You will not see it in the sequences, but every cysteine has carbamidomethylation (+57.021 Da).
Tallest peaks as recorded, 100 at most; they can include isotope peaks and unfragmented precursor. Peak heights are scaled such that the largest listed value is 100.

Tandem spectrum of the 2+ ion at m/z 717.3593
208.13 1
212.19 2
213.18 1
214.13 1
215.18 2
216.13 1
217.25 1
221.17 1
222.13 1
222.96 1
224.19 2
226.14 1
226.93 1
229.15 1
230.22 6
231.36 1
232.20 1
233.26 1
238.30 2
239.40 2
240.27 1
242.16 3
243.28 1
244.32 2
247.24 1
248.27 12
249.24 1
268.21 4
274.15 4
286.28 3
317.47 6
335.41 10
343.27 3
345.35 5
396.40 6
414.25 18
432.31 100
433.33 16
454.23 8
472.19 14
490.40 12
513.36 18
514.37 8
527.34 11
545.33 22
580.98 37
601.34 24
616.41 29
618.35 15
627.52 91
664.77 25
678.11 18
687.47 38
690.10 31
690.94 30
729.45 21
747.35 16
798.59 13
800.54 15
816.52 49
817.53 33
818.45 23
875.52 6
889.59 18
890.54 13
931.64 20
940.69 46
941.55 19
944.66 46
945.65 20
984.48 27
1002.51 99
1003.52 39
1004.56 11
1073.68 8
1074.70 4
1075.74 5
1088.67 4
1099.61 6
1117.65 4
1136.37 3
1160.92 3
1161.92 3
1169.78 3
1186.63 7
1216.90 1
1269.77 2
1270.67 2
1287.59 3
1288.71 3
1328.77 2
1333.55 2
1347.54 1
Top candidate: TGN(deam)SEKEAALPSTK (95%)
Monoisotopic mass: 1432.7046 Da
Precursor mass error: -0.4 ppm
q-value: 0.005
Protein: Pre-mRNA 3'-end-processing factor FIP1 (Fip1l1, Q9D824)
Residues: 217-230
Organism: Mus musculus
Explained peaks: 230.22 y2-H2O | 248.27 y2 | 274.15 b3 | 335.41 y7-H2O^2 or y3 | 343.27 b4-H2O | 414.25 y4-H2O | 432.31 y4 | 433.33 y4 M+1 | 472.19 b5-H2O | 490.40 b5 | 527.34 y5-H2O | 545.33 y5 | 580.98 y11^2 | 601.34 b6-NH3 | 616.41 y6 | 618.35 b6 | 687.47 y7 | 729.45 b7-H2O | 747.35 b7 | 798.59 y8-H2O | 816.52 y8 | 817.53 y8 M+1 | 818.45 b8 | 889.59 b9 | 890.54 b9 M+1 | 944.66 y9 | 945.65 y9 M+1 | 984.48 b10-H2O | 1002.51 b10 | 1003.52 b10 M+1 | 1073.68 y10 | 1074.70 y10 M+1 | 1099.61 b11 | 1186.63 b12 | 1270.67 b13-NH3 | 1287.59 b13

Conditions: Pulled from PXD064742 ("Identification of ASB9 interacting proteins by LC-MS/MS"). Organism(s): Mus musculus. The sample: material: testis lysate; treatment: immunoprecipitation with anti-ASB9 antibody; extract: ASB9 immunoprecipitate, in-gel digest. The digesting enzyme was trypsin. The mass spectrometer used for acquisition was LTQ Orbitrap Velos. Fragment m/z values are accurate only to about 0.5.